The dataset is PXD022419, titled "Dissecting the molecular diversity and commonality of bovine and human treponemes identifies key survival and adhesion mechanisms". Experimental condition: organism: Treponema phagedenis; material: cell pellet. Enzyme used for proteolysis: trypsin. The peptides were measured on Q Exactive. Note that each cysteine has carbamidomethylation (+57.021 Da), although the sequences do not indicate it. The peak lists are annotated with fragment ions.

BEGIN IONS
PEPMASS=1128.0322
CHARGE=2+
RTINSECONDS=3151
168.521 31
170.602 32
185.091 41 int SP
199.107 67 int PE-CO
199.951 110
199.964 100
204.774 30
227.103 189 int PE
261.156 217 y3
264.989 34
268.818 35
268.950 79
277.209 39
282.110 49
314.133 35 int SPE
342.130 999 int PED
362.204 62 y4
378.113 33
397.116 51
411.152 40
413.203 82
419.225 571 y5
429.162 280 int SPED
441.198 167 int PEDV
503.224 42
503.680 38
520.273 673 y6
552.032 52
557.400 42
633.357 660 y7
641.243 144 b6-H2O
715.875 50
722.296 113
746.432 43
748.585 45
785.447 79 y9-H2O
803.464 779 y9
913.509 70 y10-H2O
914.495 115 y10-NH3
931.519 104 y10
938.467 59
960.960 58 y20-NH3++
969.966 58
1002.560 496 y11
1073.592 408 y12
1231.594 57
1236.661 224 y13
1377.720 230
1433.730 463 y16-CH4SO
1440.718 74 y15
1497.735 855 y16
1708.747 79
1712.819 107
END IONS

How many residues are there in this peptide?
Number of residues: 23.

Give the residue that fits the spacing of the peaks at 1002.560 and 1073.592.
The difference is 71.032, which corresponds to alanine (A), residue mass 71.037.

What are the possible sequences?
ETSPEDVGGM(ox)YAAQGILTGTGGK
Probability: 99%
Other contenders: none in contention

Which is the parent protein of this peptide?
Pyruvate, phosphate dikinase (ppdK, A0A0B7GVS2, Treponema phagedenis), residues 447 to 469.

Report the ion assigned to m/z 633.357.
Peak at m/z 633.357, assigned y7: the last 7 residues (LTGTGGK), charge 1+.

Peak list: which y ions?
y3, y4, y5, y6, y7, y9, y10, y11, y12, y13, y15 and y16.